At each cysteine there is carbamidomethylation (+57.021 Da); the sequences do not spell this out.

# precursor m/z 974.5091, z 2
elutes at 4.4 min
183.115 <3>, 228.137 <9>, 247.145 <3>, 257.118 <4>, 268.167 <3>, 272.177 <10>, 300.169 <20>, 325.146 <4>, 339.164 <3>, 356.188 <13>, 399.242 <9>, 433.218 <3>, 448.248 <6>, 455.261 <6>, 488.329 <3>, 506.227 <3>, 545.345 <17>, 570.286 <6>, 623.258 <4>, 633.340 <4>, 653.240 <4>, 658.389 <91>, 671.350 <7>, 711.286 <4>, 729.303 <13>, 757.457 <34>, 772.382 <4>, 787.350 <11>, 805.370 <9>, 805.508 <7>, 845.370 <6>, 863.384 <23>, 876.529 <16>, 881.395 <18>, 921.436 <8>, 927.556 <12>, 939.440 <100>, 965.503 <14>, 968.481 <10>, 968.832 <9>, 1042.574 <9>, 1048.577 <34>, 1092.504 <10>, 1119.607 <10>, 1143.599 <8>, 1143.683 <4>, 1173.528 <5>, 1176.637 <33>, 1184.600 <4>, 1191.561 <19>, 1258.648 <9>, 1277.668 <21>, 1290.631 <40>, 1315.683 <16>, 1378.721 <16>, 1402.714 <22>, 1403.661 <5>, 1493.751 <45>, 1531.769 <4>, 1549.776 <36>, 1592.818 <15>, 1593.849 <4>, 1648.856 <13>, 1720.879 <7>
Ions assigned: y5 = 545.345; y7 +FI = 805.508; y8 +A = 876.529; y10 +GD = 1048.577; y11 +A = 1119.607; y12 +G = 1176.637; y13 +T = 1277.668; y14 +T = 1378.721; y15 +D = 1493.751; y16 +V = 1592.818; y17 +Q = 1720.879; b2 +VQ = 228.137; b3 +Q = 356.188; b4 +V = 455.261; b5 +D = 570.286; b7 +TT = 772.382; b14 = 1403.661; b3-17 = 339.164; b10-18 = 939.440; p-18^2 = 965.503
Top candidate: VQQVDTTGAGDAFIGSLLR (99%)
Mods: none
Mass error: -1.3 ppm
Intensity explained: 41%
Bonds covered: 11 of 18
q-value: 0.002
Observed mass: 1947.004 Da

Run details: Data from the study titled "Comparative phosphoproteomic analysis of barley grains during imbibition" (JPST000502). Recorded for this sample: organism: Hordeum vulgare; strain: Golden Promise; material: embryo; extract: phosphopeptide enrichment (HAMMOC, titania). Enzyme: trypsin. MS instrument: TripleTOF 5600.